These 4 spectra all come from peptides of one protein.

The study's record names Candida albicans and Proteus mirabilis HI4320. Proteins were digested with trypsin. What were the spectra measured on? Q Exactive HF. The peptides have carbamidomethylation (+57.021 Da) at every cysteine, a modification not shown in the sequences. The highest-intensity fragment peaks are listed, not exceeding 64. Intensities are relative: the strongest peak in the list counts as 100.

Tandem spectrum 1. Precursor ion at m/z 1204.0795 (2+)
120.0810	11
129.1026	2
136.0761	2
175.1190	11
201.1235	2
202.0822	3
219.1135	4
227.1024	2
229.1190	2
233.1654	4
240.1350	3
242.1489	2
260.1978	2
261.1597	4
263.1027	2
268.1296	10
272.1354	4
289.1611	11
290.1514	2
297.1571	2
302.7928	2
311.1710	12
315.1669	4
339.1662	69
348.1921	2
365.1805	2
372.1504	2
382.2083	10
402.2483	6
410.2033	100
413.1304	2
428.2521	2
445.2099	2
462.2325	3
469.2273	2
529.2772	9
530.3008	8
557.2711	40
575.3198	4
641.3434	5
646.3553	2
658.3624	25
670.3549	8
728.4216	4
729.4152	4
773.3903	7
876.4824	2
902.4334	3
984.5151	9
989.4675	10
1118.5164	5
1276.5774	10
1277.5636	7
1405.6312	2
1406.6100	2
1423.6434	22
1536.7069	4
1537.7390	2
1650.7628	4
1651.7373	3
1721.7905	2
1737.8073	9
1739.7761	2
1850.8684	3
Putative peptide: [Gln->pyro-Glu]-QGVAAFISNIFASESEDQQINR
Est. probability: 99%
Alternative assignments: none
Peak identities:
120.0810	11	immonium F
129.1026	2	?
136.0761	2	?
175.1190	11	y1
201.1235	2	int. IS
202.0822	3	int. SN
219.1135	4	int. AF
227.1024	2	?
229.1190	2	?
233.1654	4	int. FI-CO
240.1350	3	a3
242.1489	2	int. QI
260.1978	2	?
261.1597	4	int. FI
263.1027	2	?
268.1296	10	b3
272.1354	4	y2-NH3
289.1611	11	y2
290.1514	2	int. AAF
297.1571	2	int. ISN-H2O
302.7928	2	?
311.1710	12	a4
315.1669	4	int. ISN
339.1662	69	b4
348.1921	2	int. FIS
365.1805	2	?
372.1504	2	int. DQQ
382.2083	10	a5
402.2483	6	y3
410.2033	100	b5
413.1304	2	?
428.2521	2	int. ISNI
445.2099	2	?
462.2325	3	int. FISN
469.2273	2	?
529.2772	9	a6
530.3008	8	y4
557.2711	40	b6
575.3198	4	?
641.3434	5	?
646.3553	2	?
658.3624	25	y5
670.3549	8	b7
728.4216	4	?
729.4152	4	?
773.3903	7	y6
876.4824	2	?
902.4334	3	y7
984.5151	9	b10
989.4675	10	y8
1118.5164	5	y9
1276.5774	10	y11
1277.5636	7	?
1405.6312	2	y12-H2O
1406.6100	2	y12-NH3
1423.6434	22	y12
1536.7069	4	?
1537.7390	2	?
1650.7628	4	y14
1651.7373	3	?
1721.7905	2	?
1737.8073	9	y15
1739.7761	2	?
1850.8684	3	?

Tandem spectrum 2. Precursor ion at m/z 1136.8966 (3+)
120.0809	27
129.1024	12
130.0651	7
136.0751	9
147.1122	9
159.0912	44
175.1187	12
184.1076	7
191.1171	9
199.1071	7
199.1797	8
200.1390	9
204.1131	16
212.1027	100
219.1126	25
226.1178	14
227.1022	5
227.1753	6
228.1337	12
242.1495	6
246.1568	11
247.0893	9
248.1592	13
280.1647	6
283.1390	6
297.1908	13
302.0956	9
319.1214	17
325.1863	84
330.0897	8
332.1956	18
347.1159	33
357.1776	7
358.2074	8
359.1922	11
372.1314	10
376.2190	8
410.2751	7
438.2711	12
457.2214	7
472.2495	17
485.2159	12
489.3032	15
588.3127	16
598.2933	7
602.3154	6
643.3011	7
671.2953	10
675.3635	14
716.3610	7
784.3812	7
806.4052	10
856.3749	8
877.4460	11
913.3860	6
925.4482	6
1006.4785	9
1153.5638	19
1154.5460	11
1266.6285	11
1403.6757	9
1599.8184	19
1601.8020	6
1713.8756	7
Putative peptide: WCPNIIGPQSGGTVNDLPVHIFEAMGELQTK
Est. probability: 99%
Alternative assignments: none
Peak identities:
120.0809	27	immonium F
129.1024	12	y1-H2O
130.0651	7	?
136.0751	9	?
147.1122	9	y1
159.0912	44	immonium W
175.1187	12	?
184.1076	7	?
191.1171	9	?
199.1071	7	?
199.1797	8	?
200.1390	9	?
204.1131	16	?
212.1027	100	?
219.1126	25	?
226.1178	14	?
227.1022	5	?
227.1753	6	?
228.1337	12	?
242.1495	6	?
246.1568	11	?
247.0893	9	?
248.1592	13	y2
280.1647	6	?
283.1390	6	int. GPQ
297.1908	13	?
302.0956	9	?
319.1214	17	a2
325.1863	84	int. PNI
330.0897	8	?
332.1956	18	?
347.1159	33	b2
357.1776	7	?
358.2074	8	y3-H2O
359.1922	11	y3-NH3
372.1314	10	int. CPN
376.2190	8	y3
410.2751	7	?
438.2711	12	int. PNII
457.2214	7	?
472.2495	17	?
485.2159	12	int. CPNI
489.3032	15	y4
588.3127	16	?
598.2933	7	?
602.3154	6	?
643.3011	7	a5
671.2953	10	b5
675.3635	14	y6
716.3610	7	?
784.3812	7	b6
806.4052	10	y7
856.3749	8	?
877.4460	11	y8
913.3860	6	?
925.4482	6	?
1006.4785	9	y9
1153.5638	19	b10
1154.5460	11	?
1266.6285	11	y11
1403.6757	9	y12
1599.8184	19	y14
1601.8020	6	?
1713.8756	7	?

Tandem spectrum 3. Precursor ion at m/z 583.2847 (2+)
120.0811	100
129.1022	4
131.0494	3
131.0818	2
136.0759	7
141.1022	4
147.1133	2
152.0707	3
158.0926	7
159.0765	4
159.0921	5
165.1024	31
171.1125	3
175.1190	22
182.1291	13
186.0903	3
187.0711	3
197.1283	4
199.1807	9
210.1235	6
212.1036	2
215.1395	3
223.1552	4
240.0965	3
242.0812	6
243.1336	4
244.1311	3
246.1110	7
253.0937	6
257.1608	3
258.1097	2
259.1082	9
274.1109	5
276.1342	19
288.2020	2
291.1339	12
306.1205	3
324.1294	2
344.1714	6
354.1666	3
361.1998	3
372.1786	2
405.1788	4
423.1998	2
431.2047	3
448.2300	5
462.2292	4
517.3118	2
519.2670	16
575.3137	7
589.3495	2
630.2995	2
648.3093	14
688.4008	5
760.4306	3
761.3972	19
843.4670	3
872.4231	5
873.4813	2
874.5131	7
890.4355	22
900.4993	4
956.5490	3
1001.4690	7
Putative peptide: FQEIEASWR
Est. probability: 99%
Alternative assignments: none
Peak identities:
120.0811	100	immonium F
129.1022	4	?
131.0494	3	?
131.0818	2	int. AS-CO
136.0759	7	?
141.1022	4	?
147.1133	2	?
152.0707	3	?
158.0926	7	y1-NH3
159.0765	4	int. AS
159.0921	5	immonium W
165.1024	31	?
171.1125	3	?
175.1190	22	y1
182.1291	13	?
186.0903	3	?
187.0711	3	?
197.1283	4	?
199.1807	9	?
210.1235	6	?
212.1036	2	?
215.1395	3	int. EI-CO
223.1552	4	?
240.0965	3	int. QE-H2O
242.0812	6	?
243.1336	4	int. EI
244.1311	3	?
246.1110	7	?
253.0937	6	?
257.1608	3	?
258.1097	2	int. QE
259.1082	9	b2-NH3
274.1109	5	?
276.1342	19	b2
288.2020	2	?
291.1339	12	?
306.1205	3	?
324.1294	2	?
344.1714	6	y2-NH3
354.1666	3	int. EIE-H2O
361.1998	3	y2
372.1786	2	int. EIE
405.1788	4	b3
423.1998	2	?
431.2047	3	y3-NH3
448.2300	5	y3
462.2292	4	?
517.3118	2	?
519.2670	16	y4
575.3137	7	?
589.3495	2	?
630.2995	2	y5-H2O
648.3093	14	y5
688.4008	5	?
760.4306	3	?
761.3972	19	y6
843.4670	3	?
872.4231	5	y7-H2O
873.4813	2	?
874.5131	7	?
890.4355	22	y7
900.4993	4	?
956.5490	3	?
1001.4690	7	y8-NH3

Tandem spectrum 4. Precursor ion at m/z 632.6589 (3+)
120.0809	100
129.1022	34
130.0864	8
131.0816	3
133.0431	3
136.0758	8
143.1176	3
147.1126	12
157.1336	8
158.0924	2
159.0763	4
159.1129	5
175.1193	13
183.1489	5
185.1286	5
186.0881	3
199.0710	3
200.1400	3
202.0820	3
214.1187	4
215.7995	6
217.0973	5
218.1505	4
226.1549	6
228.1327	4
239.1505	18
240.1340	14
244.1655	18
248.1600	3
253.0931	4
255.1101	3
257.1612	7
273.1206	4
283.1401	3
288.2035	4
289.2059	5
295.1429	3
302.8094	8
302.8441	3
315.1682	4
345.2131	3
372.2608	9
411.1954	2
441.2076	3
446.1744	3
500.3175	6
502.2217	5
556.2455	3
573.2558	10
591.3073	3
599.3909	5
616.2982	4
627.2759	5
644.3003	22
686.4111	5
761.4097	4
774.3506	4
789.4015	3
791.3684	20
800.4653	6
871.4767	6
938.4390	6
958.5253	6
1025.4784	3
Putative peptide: KGSDNAAFFSANSVQKPK
Est. probability: 99%
Alternative assignments: none
Peak identities:
120.0809	100	immonium F
129.1022	34	y1-H2O
130.0864	8	y1-NH3
131.0816	3	int. SA-CO
133.0431	3	?
136.0758	8	?
143.1176	3	?
147.1126	12	y1
157.1336	8	?
158.0924	2	int. NA-CO
159.0763	4	int. SA
159.1129	5	?
175.1193	13	?
183.1489	5	?
185.1286	5	?
186.0881	3	int. NA
199.0710	3	?
200.1400	3	int. VQ-CO
202.0820	3	int. NS
214.1187	4	?
215.7995	6	?
217.0973	5	?
218.1505	4	?
226.1549	6	y2-H2O
228.1327	4	int. VQ
239.1505	18	?
240.1340	14	?
244.1655	18	y2
248.1600	3	?
253.0931	4	?
255.1101	3	int. SAN-H2O
257.1612	7	int. QK
273.1206	4	int. SAN
283.1401	3	?
288.2035	4	?
289.2059	5	?
295.1429	3	int. FF
302.8094	8	?
302.8441	3	?
315.1682	4	int. SVQ
345.2131	3	?
372.2608	9	y3
411.1954	2	?
441.2076	3	?
446.1744	3	?
500.3175	6	y4
502.2217	5	b5
556.2455	3	b6-NH3
573.2558	10	b6
591.3073	3	?
599.3909	5	y5
616.2982	4	?
627.2759	5	b7-NH3
644.3003	22	b7
686.4111	5	y6
761.4097	4	?
774.3506	4	b8-NH3
789.4015	3	?
791.3684	20	b8
800.4653	6	y7
871.4767	6	?
938.4390	6	b9
958.5253	6	y9
1025.4784	3	b10

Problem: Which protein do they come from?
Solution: Type VI secretion system contractile sheath large subunit (PMI0748, B4ET60, Proteus mirabilis).

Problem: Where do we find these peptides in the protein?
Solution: QGVAAFISNIFASESEDQQINR (48-69), FQEIEASWR (96-104), WCPNIIGPQSGGTVNDLPVHIFEAMGELQTK (301-331), KGSDNAAFFSANSVQKPK (358-375).

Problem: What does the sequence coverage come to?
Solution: The peptides include 80 of the 499 residues of the protein (16%).